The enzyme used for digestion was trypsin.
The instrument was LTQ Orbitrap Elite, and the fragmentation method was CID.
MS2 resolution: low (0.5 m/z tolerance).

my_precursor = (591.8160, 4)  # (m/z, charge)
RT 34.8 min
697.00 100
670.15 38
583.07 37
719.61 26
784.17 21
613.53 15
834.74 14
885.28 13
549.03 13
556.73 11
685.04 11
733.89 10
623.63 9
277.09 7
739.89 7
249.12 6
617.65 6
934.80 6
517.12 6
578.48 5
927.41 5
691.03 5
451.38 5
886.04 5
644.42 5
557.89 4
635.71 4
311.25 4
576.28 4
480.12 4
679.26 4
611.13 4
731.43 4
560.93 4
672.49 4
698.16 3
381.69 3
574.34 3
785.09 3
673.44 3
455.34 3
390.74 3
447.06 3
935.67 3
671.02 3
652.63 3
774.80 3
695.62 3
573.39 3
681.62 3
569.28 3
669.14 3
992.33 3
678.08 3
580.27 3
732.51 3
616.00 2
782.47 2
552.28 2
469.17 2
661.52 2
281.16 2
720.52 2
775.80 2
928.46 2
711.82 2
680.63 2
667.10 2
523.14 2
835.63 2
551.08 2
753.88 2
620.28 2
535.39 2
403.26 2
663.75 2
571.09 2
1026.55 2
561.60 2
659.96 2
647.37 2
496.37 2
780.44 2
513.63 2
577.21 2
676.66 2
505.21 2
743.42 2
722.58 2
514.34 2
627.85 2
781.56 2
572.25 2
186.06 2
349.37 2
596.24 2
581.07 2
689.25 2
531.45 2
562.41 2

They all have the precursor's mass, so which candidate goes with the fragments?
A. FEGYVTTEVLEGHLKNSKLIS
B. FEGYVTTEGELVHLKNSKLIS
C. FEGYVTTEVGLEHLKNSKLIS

The answer is FEGYVTTEVLEGHLKNSKLIS, option A. For the b and y ions, the match counts are 25 for A, 21 for B and 23 for C.

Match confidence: 99%
Annotated peaks: 277.09 [b2] | 549.03 [y10(2+)] | 556.73 [y15(3+)] | 613.53 [y11(2+)] | 623.63 [y17(3+)] | 670.15 [y12(2+)] | 697.00 [y19(3+)] | 719.61 [y13(2+)] | 733.89 [y20-18(3+)] | 784.17 [y14(2+)] | 834.74 [y15(2+)] | 885.28 [y16(2+)] | 927.41 [b8] | 928.46 [b8 13C]